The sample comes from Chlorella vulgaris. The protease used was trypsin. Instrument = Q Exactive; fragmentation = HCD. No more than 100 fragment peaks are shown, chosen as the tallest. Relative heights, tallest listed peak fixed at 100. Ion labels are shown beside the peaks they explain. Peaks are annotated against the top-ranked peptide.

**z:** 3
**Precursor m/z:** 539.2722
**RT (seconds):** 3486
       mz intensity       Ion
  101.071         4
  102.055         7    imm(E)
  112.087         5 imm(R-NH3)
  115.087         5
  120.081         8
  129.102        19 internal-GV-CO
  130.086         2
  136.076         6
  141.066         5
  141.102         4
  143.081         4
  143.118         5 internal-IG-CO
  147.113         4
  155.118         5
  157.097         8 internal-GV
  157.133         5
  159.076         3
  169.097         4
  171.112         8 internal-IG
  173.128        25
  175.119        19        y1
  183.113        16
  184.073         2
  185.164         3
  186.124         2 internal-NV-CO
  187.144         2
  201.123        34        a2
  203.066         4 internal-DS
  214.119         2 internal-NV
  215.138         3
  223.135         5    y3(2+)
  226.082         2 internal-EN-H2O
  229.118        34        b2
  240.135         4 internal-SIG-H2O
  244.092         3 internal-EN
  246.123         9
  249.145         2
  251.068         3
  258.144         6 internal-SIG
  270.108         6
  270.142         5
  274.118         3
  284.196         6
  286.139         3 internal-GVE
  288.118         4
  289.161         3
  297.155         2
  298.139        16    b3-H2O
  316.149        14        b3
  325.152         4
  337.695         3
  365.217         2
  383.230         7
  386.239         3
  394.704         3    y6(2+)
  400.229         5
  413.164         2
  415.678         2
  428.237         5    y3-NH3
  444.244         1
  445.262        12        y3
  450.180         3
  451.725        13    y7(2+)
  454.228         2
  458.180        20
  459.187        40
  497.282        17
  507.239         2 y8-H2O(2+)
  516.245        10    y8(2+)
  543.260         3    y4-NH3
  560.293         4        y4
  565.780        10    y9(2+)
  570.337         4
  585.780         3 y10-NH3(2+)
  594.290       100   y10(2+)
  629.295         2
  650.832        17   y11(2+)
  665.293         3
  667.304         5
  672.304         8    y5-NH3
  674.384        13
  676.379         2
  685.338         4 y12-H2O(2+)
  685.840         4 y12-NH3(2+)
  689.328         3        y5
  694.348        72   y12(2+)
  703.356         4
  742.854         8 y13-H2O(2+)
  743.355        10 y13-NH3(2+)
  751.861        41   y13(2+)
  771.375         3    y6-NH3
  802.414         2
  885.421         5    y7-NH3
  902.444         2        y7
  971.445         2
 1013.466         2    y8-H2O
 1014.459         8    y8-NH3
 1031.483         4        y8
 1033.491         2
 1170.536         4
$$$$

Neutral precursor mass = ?
Applying (m/z − 1.00728) × 3 yields 1614.795 Da.

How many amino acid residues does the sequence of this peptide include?
14 amino acid residues.

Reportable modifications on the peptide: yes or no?
No reportable modification.

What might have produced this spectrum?
LDSIGVENVEDNRR - 99%

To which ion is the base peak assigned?
m/z 594.290 is y10(2+): the last 10 residues (GVENVEDNRR), charge 2+.

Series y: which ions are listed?
y1, y3, y4, y5, y6, y7, y8, y9, y10, y11, y12 and y13.

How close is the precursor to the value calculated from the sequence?
We calculate m/z 539.2727, so the error is -0.9 ppm.